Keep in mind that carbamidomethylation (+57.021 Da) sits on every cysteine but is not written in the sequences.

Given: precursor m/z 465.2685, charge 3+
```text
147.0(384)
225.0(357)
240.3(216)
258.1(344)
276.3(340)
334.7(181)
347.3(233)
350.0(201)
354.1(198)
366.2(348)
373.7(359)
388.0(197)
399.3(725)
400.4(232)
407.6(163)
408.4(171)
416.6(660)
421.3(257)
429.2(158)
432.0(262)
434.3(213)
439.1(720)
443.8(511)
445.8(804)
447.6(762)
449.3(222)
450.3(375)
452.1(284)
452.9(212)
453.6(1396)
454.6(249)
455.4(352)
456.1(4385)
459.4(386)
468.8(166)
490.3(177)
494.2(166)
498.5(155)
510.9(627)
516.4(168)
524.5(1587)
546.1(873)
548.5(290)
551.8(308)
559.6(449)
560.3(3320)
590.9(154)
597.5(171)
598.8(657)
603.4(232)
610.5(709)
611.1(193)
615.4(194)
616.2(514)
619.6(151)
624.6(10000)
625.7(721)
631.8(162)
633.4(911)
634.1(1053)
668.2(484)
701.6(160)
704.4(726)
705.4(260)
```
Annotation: 147.0 [y(1) +K], 524.5 [b(8)^2], 560.3 [b(9)^2 +A], 624.6 [b(10)^2 +E]
Likeliest peptide: RLERLEHLAEK
Estimated confidence: 99%
PTMs: none
Monoisotopic mass: 1392.7837 Da
Precursor error: -0.1 ppm
Share of listed intensity explained: 36%
Bond coverage: 3 of 10
From protein: Alpha-actinin-2 (Actn2, Q9JI91)
Position in protein: 395-405
Protein's organism: Mus musculus

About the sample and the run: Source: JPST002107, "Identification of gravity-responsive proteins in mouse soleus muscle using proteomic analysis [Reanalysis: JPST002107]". The sample was prepared from Mus musculus. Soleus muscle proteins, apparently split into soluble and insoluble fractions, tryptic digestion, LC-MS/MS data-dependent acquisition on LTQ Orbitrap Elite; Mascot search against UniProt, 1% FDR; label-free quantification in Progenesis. Sample details: strain: C57BL/6J; material: soleus muscle; treatment: hypergravity. Digestion enzyme: trypsin. Which instrument? LTQ Orbitrap Elite. Fragments were measured at unit resolution, so match them within 0.5 m/z.